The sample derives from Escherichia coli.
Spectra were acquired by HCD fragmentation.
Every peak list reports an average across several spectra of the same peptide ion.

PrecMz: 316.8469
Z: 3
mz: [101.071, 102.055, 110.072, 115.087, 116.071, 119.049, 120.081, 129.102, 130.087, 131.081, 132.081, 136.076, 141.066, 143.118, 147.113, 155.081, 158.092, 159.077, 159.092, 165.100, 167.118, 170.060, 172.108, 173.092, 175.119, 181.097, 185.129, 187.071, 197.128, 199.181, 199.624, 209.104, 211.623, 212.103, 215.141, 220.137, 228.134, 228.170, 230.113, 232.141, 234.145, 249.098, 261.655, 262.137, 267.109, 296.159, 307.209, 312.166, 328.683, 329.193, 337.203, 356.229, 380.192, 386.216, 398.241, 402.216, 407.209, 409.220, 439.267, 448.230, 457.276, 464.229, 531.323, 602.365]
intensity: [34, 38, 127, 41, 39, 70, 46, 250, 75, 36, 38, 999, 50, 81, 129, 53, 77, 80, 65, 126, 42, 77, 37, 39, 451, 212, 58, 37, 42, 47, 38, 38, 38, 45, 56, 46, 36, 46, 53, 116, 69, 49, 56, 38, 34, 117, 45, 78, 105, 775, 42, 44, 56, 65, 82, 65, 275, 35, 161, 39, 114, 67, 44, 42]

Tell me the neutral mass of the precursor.
Using (m/z − 1.00728) × 3, the mass is 947.519 Da.

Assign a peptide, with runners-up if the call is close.
KVQTYPGR (almost certain)

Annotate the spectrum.
101.07 = imm. Q, 136.08 = imm. Y, 155.08 = internal-PG, 158.09 = y1-NH3, 165.10 = y3++, 175.12 = y1, 212.10 = internal-QT-H2O, 220.14 = b4-H2O++, 228.13 = internal-VQ, 228.17 = b2, 230.11 = internal-QT, 232.14 = y2, 312.17 = y3-NH3, 329.19 = y3, 356.23 = b3, 439.27 = b4-H2O, 457.28 = b4

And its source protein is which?
Glycerophosphodiester phosphodiesterase, periplasmic (glpQ, P09394), residues 128 to 135.

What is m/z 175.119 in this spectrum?
At m/z 175.119: y1, corresponding to the last residue (R), charge 1+.

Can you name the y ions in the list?
y1, y2 and y3.